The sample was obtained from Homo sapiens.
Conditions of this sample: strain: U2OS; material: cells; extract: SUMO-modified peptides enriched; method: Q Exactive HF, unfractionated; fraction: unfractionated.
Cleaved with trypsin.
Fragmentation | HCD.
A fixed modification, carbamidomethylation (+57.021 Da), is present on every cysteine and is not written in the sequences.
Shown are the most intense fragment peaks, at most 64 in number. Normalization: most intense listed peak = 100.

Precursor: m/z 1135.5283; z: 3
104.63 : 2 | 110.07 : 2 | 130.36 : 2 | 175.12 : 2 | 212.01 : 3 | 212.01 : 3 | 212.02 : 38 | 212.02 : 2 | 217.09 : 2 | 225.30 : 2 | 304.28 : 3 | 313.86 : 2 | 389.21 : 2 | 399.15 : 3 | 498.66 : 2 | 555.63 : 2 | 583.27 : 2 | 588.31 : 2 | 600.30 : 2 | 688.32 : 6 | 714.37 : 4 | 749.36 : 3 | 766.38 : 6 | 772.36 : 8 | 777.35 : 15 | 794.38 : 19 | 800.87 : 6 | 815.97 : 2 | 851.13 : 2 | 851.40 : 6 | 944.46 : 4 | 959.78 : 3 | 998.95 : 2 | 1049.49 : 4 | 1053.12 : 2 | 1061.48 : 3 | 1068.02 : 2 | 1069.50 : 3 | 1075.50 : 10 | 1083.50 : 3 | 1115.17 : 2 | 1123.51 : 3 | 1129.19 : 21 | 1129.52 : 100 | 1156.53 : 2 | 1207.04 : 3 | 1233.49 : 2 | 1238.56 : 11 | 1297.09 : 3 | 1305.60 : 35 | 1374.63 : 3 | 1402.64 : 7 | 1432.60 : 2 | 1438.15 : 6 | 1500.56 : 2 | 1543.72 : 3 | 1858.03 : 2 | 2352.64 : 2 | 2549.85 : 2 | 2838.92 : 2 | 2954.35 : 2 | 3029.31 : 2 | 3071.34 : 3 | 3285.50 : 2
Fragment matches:
- 110.07: imm(H)
- 175.12: y_1
- 399.15: b_4-NH3
- 583.27: b_6-NH3
- 600.30: b_6
- 688.32: y_11²⁺
- 714.37: y_6
- 766.38: a_8
- 772.36: y_13²⁺
- 777.35: b_8-NH3
- 794.38: b_8
- 800.87: y_14²⁺
- 851.40: y_15²⁺
- 944.46: y_8
- 1049.49: y_29³⁺
- 1075.50: y_9
- 1083.50: b_21²⁺
- 1129.19: parent-H2O³⁺
- 1129.52: parent-NH3³⁺
- 1156.53: b_22-NH3²⁺
- 1238.56: y_10
- 1297.09: y_23-NH3²⁺
- 1305.60: y_23²⁺
- 1402.64: y_25²⁺
- 1438.15: y_26²⁺
- 1543.72: y_13
Candidates: {"QETGIAGHPTYQFSANTGPAHYMTEGHLTMR via the M+1 peak": 0.90}
Mods: none | Taxon: Homo sapiens | Residues the ladder does not order: Q1-E2, T3-I5, G7-H8, P9-N16, P19-A20, T24-E25, G26-M30